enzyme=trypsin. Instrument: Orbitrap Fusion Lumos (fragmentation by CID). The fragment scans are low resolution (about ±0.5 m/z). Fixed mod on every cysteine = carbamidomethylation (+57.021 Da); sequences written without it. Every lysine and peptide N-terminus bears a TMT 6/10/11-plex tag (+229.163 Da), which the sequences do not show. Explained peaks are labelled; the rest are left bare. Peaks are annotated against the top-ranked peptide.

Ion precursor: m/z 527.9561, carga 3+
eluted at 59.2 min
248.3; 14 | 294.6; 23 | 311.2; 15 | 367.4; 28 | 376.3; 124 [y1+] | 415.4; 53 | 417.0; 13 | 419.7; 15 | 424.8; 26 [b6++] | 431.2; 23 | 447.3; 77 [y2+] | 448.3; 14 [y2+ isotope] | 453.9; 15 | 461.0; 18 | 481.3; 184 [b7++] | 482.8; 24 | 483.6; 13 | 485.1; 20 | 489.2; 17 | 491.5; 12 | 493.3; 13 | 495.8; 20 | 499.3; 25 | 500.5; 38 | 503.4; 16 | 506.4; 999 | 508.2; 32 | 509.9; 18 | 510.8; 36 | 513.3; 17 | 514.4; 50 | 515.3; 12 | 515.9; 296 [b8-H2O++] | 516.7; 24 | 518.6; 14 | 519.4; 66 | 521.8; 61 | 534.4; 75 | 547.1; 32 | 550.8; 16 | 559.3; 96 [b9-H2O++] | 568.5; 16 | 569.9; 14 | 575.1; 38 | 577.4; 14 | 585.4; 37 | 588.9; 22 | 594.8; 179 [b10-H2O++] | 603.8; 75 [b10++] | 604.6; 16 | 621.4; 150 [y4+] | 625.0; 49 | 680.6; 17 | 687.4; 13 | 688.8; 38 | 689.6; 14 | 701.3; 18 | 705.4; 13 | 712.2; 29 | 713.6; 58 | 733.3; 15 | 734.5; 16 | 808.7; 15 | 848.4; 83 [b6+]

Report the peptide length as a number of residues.
Number of residues: 11.

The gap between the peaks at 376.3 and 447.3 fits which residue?
Subtraction gives 71.0, which matches the residue mass of alanine (A) (71.0).

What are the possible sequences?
{"GDIDAM[+15.9949]ISSAK": "99%"}

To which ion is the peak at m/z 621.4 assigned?
Peak at m/z 621.4, assigned y4+: the last 4 residues (SSAK), charge 1+.

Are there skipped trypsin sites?
None were missed.

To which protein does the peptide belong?
Laminin subunit alpha-3 (LAMA3, Q16787), residues 2279 to 2289.

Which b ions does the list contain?
b6, b7 and b10.